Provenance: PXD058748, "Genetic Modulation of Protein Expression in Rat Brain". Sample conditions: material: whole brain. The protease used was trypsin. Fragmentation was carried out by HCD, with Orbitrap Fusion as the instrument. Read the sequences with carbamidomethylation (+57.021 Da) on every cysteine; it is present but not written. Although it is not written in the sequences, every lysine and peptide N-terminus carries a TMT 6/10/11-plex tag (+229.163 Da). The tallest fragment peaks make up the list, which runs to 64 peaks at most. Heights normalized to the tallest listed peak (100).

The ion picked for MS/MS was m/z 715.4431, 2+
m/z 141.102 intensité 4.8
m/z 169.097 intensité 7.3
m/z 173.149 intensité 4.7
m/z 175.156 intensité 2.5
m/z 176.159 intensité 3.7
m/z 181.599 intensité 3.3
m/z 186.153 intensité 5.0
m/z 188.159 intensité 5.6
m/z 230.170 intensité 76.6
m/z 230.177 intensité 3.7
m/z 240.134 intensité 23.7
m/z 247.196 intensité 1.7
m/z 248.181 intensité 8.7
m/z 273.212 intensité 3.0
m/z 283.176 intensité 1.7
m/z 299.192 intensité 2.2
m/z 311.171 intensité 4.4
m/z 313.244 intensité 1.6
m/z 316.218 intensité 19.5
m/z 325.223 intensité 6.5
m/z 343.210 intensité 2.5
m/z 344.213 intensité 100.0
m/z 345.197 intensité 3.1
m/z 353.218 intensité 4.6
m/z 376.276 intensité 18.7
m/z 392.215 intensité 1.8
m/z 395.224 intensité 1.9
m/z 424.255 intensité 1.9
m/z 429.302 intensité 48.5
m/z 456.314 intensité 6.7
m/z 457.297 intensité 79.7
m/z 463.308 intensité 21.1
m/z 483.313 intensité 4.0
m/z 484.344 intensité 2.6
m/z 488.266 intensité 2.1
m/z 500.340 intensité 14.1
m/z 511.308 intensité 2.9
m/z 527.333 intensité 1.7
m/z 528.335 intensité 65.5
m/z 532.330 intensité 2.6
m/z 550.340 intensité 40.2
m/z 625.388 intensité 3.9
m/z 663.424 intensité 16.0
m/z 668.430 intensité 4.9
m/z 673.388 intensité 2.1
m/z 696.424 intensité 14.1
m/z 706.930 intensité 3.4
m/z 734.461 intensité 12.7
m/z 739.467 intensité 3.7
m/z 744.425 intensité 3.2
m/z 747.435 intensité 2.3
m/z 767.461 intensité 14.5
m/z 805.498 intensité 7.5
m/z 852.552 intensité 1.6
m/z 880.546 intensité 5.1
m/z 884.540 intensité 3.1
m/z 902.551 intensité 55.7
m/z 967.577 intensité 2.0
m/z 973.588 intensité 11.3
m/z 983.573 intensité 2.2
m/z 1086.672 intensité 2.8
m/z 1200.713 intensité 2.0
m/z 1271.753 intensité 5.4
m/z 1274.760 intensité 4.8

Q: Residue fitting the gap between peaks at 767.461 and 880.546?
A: The interval measures 113.085 and matches leucine or isoleucine (L/I), residue mass 113.084.

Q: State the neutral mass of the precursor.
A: With 1.00728 as the proton mass, (m/z − 1.00728) × 2 = 1428.872 Da.

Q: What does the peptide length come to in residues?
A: Residue count: 10.

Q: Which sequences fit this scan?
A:
1. NLAPAAISSK	confident

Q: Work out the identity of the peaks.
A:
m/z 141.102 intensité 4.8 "AP-CO internal"
m/z 169.097 intensité 7.3 "AP internal"
m/z 173.149 intensité 4.7 "?"
m/z 175.156 intensité 2.5 "?"
m/z 176.159 intensité 3.7 "?"
m/z 181.599 intensité 3.3 "?"
m/z 186.153 intensité 5.0 "?"
m/z 188.159 intensité 5.6 "?"
m/z 230.170 intensité 76.6 "tag ion"
m/z 230.177 intensité 3.7 "?"
m/z 240.134 intensité 23.7 "APA internal"
m/z 247.196 intensité 1.7 "?"
m/z 248.181 intensité 8.7 "?"
m/z 273.212 intensité 3.0 "?"
m/z 283.176 intensité 1.7 "?"
m/z 299.192 intensité 2.2 "?"
m/z 311.171 intensité 4.4 "APAA internal"
m/z 313.244 intensité 1.6 "?"
m/z 316.218 intensité 19.5 "a1"
m/z 325.223 intensité 6.5 "?"
m/z 343.210 intensité 2.5 "?"
m/z 344.213 intensité 100.0 "b1"
m/z 345.197 intensité 3.1 "?"
m/z 353.218 intensité 4.6 "LAPA internal"
m/z 376.276 intensité 18.7 "y1"
m/z 392.215 intensité 1.8 "?"
m/z 395.224 intensité 1.9 "?"
m/z 424.255 intensité 1.9 "?"
m/z 429.302 intensité 48.5 "a2"
m/z 456.314 intensité 6.7 "?"
m/z 457.297 intensité 79.7 "b2"
m/z 463.308 intensité 21.1 "y2"
m/z 483.313 intensité 4.0 "?"
m/z 484.344 intensité 2.6 "?"
m/z 488.266 intensité 2.1 "?"
m/z 500.340 intensité 14.1 "a3"
m/z 511.308 intensité 2.9 "b3-NH3"
m/z 527.333 intensité 1.7 "?"
m/z 528.335 intensité 65.5 "b3"
m/z 532.330 intensité 2.6 "y3-H2O"
m/z 550.340 intensité 40.2 "y3"
m/z 625.388 intensité 3.9 "b4"
m/z 663.424 intensité 16.0 "y4"
m/z 668.430 intensité 4.9 "a5"
m/z 673.388 intensité 2.1 "?"
m/z 696.424 intensité 14.1 "b5"
m/z 706.930 intensité 3.4 "precursor-NH3 2+"
m/z 734.461 intensité 12.7 "y5"
m/z 739.467 intensité 3.7 "a6"
m/z 744.425 intensité 3.2 "?"
m/z 747.435 intensité 2.3 "?"
m/z 767.461 intensité 14.5 "b6"
m/z 805.498 intensité 7.5 "y6"
m/z 852.552 intensité 1.6 "a7"
m/z 880.546 intensité 5.1 "b7"
m/z 884.540 intensité 3.1 "y7-H2O"
m/z 902.551 intensité 55.7 "y7"
m/z 967.577 intensité 2.0 "b8"
m/z 973.588 intensité 11.3 "y8"
m/z 983.573 intensité 2.2 "?"
m/z 1086.672 intensité 2.8 "y9"
m/z 1200.713 intensité 2.0 "?"
m/z 1271.753 intensité 5.4 "?"
m/z 1274.760 intensité 4.8 "?"

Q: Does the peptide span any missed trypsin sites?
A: There are none.

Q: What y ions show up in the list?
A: y1, y2, y3, y4, y5, y6, y7, y8 and y9.

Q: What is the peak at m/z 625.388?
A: At m/z 625.388 the ion is b4, which denotes the first 4 residues (NLAP), charge 1+.

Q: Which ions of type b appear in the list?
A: b1, b2, b3, b4, b5, b6, b7 and b8.